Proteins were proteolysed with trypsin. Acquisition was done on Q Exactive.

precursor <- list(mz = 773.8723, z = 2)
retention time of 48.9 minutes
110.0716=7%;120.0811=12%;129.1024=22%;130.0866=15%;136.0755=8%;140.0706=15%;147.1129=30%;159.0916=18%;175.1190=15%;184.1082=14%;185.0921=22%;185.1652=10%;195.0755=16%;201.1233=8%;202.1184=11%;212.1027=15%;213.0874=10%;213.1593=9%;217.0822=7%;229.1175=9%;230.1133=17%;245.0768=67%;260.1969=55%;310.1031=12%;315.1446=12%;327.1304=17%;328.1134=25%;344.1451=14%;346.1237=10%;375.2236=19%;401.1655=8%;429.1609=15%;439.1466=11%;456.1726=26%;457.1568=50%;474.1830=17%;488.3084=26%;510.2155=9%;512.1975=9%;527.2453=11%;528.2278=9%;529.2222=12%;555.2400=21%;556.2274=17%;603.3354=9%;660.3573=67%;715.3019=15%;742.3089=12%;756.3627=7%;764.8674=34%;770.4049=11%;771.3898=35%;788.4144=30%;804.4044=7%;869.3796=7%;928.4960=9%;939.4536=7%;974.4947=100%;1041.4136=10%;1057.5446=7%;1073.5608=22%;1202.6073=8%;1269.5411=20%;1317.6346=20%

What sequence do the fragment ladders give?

Given a precursor m/z of 773.8723 and a charge of 2+, the neutral mass equals 1545.730 Da.

y ions: C-terminus first, starting mass water plus a proton (19.018):
y1 147.1129: +128.0951 = K
y2 260.1969: +113.0840 = L/I
y3 375.2236: +115.0267 = D
y4 488.3084: +113.0848 = L/I
y5 603.3354: +115.0270 = D
y6 660.3573: +57.0219 = G
y7 788.4144: +128.0571 = Q
y8 974.4947: +186.0803 = W
y9 1073.5608: +99.0661 = V
y10 1202.6073: +129.0465 = E
y11 1317.6346: +115.0273 = D
From the last y ion to the whole peptide (MH+): 229.10 = possibly Q + T

b series, N-terminal end first, starting from the mass of a proton (1.007):
b2 230.1133: +229.1060 = possibly Q + T
b4 474.1830: +244.0697 = possibly D + E, or M(+15.99) + P

Together the steps give <gap 229.1060>DEVWQGDLDLK, with each open stretch written as its mass. Leu and Ile weigh the same, so both are written L.

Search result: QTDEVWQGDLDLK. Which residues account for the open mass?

Gap 229.1060 -> QT (229.106)
Its calculated mass is 1545.731 Da, and the precursor gives 1545.730.

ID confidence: 99%
Fragment matches:
129.1024	y1-H2O+
130.0866	y1-NH3+
147.1129	y1+
159.0916	immonium W
201.1233	int. EV-CO
202.1184	a2+
212.1027	b2-H2O+
213.0874	b2-NH3+
217.0822	int. TD
229.1175	int. EV
230.1133	b2+
245.0768	int. DE
260.1969	y2+
315.1446	int. WQ
327.1304	b3-H2O+
328.1134	b3-NH3+
344.1451	int. DEV
346.1237	int. TDE
375.2236	y3+
401.1655	int. GDLD
456.1726	b4-H2O+
457.1568	b4-NH3+
474.1830	b4+
488.3084	y4+
555.2400	b5-H2O+
556.2274	b5-NH3+
603.3354	y5+
660.3573	y6+
742.3089	b6-NH3+
764.8674	precursor-H2O++
770.4049	y7-H2O+
771.3898	y7-NH3+
788.4144	y7+
869.3796	b7-H2O+
974.4947	y8+
1073.5608	y9+
1202.6073	y10+
1269.5411	b11-H2O+
1317.6346	y11+